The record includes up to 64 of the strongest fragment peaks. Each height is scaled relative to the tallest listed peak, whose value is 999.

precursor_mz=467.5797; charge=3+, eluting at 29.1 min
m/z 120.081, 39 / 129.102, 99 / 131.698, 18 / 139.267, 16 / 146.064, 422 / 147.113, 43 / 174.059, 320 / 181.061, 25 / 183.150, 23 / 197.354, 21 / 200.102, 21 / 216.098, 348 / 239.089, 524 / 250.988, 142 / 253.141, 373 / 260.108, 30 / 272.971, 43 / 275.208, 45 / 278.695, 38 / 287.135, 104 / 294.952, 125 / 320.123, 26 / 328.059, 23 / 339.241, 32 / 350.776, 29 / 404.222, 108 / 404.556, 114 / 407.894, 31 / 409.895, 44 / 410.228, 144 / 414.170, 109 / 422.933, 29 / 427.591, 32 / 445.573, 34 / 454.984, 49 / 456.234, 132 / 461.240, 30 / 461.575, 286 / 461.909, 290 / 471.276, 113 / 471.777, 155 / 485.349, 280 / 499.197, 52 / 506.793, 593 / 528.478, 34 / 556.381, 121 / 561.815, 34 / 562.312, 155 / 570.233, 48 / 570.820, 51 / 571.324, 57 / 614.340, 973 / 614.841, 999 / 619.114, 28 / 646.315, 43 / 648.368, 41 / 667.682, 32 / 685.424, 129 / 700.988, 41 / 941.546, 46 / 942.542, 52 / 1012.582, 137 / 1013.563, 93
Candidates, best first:
1) [Acetyl]-MSQAGAQEAPIKK	99%
Molecular formula: C59H101N17O20S
Calculated monoisotopic mass: 1399.7130 Da
Precursor mass error: +3.1 ppm
Bond coverage: 9 of 12
Protein match: Musculoskeletal embryonic nuclear protein 1 (MUSTN1, Q8IVN3)
Protein's organism: Homo sapiens
Residues whose order the peaks leave open: G5-Q7, P10-I11
Matched peaks: 614.841: y12^2 isotope | 614.340: y12^2 | 506.793: y10^2 | 146.064: a1 | 216.098: internal-SQ | 174.059: b1 | 461.909: p-NH3^3 | 461.575: p-H2O^3 | 485.349: y4 | 562.312: y11-NH3^2 | 1012.582: y10 | 685.424: y6 | 556.381: y5 | 471.276: y9^2 | 287.135: internal-SQA | 129.102: y1-H2O | 571.324: y11^2 isotope | 499.197: b5-H2O | 942.542: y9 isotope | 570.820: y11^2 | 570.233: b6-H2O | 941.546: y9 | 275.208: y2 | 409.895: y12^3 | 147.113: y1 | 278.695: y5^2 | 561.815: y11-H2O^2 | 339.241: internal-PIK | 200.102: internal-QA

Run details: The analysed material came from Homo sapiens. For digestion, trypsin was used. Frag. method: HCD.